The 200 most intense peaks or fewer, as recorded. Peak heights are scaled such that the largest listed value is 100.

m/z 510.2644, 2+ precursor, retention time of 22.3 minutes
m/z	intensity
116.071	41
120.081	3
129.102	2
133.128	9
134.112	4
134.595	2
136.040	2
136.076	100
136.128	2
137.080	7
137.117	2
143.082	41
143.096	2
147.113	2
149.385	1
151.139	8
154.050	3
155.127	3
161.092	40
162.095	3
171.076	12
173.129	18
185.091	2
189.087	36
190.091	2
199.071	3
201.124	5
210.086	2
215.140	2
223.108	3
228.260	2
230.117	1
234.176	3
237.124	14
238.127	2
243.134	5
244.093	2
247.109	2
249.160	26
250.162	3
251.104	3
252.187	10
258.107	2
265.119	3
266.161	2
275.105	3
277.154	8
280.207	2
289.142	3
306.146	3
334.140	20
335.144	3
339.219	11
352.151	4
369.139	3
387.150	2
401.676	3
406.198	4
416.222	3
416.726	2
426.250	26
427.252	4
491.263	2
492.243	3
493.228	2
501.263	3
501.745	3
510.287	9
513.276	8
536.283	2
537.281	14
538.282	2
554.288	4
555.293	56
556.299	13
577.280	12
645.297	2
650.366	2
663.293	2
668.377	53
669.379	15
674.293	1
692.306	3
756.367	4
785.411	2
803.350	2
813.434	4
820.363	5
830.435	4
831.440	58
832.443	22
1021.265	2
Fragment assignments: [(151.139, "y1 +K(+4)"), (252.187, "y2 +T"), (339.219, "y3 +S"), (426.250, "y4 +S"), (555.293, "y5 +E"), (668.377, "y6 +I"), (831.440, "y7 +Y"), (416.222, "y7 2+"), (189.087, "b2 +ST"), (352.151, "b3 +Y"), (133.128, "y1-H2O"), (134.112, "y1-NH3"), (234.176, "y2-H2O"), (537.281, "y5-H2O"), (650.366, "y6-H2O"), (813.434, "y7-H2O"), (171.076, "b2-H2O"), (334.140, "b3-H2O"), (663.293, "b6-H2O"), (161.092, "a2"), (501.263, "prec-H2O 2+"), (501.745, "prec-NH3 2+"), (215.140, "internal IE-CO"), (237.124, "internal TY-CO"), (243.134, "internal IE"), (247.109, "internal TY-H2O"), (249.160, "internal YI-CO"), (265.119, "internal TY"), (277.154, "internal YI"), (406.198, "internal YIE"), (493.228, "internal YIES"), (136.076, "Y immonium"), (137.080, "Y immonium isotope"), (162.095, "a2 isotope"), (190.091, "b2 isotope"), (238.127, "internal TY-CO isotope"), (250.162, "internal YI-CO isotope"), (335.144, "b3-H2O isotope"), (416.726, "y7 2+ isotope"), (427.252, "y4 isotope"), (538.282, "y5-H2O isotope"), (556.299, "y5 isotope"), (669.379, "y6 isotope"), (832.443, "y7 isotope")]
Rank 1: STYIESSTK(+4) [firm]
Chemical formula: C43H66[2H]4N10O18
Calculated mass: 1018.5121 Da
Precursor error: +2.1 ppm
Share of listed intensity explained: 73%
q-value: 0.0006
Protein match: Putative lipid scramblase CLPTM1 (CLPTM1, O96005)
Position in protein: 461-469

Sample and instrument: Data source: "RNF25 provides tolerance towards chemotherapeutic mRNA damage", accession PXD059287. Species: Homo sapiens. Conditions of this sample: strain: HAP1; material: cells; dose: 5 µM; time: 4 hours; extract: diGly (ubiquitin remnant) peptide enrichment. Cleavage enzyme: trypsin. Measured on Q Exactive Plus (HCD).